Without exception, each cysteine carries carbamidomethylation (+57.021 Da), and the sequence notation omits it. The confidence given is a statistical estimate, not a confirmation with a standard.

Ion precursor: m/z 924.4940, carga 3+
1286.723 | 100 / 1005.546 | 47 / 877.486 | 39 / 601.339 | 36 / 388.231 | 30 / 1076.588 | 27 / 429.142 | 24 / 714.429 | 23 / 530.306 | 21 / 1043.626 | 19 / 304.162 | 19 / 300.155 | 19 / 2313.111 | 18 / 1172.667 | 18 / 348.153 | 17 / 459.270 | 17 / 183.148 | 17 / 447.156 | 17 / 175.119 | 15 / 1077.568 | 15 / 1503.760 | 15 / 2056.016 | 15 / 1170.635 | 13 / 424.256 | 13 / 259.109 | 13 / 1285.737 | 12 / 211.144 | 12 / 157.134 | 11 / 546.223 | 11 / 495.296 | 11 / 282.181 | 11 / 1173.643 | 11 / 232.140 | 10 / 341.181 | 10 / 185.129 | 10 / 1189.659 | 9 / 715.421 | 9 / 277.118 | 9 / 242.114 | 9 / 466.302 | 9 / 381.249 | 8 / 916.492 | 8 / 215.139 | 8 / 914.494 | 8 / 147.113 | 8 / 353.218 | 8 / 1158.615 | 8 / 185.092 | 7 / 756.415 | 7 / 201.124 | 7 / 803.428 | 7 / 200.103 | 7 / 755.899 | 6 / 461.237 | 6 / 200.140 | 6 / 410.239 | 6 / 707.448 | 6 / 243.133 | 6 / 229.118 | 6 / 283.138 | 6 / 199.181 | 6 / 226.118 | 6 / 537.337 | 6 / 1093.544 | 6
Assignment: LAAASVLVVGCGGLGCPLAQYLAAAGVGR
How sure: 99%
Chemical formula: C121H203N35O35S2
Calculated monoisotopic mass: 2770.4622 Da
Explained intensity: 52%
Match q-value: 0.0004
Species: Cricetulus griseus
Measured neutral mass: 2770.460 Da
Peak identities: [(175.12, "y1"), (232.14, "y2"), (388.23, "y4"), (459.27, "y5"), (530.31, "y6"), (601.34, "y7"), (714.43, "y8"), (877.49, "y9"), (1005.55, "y10"), (1076.59, "y11"), (1189.66, "y12"), (1286.72, "y13"), (1503.76, "y15"), (185.13, "b2"), (495.30, "b6-H2O"), (707.45, "b8-H2O"), (157.13, "a2"), (183.15, "int. PL-CO"), (200.10, "int. AQ"), (211.14, "int. PL"), (282.18, "int. PLA"), (410.24, "int. PLAQ")]

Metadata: Taxonomy: Cricetulus griseus. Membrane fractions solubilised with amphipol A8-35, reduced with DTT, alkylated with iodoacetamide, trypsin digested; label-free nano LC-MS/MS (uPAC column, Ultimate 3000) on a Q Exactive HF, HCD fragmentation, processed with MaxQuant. Conditions of this sample: strain: CHO cells; material: cells; extract: membrane fraction. Protease: trypsin. What were the spectra measured on? Q Exactive HF. Fragment peaks have been charge-reduced to 1+ wherever their charge could be determined.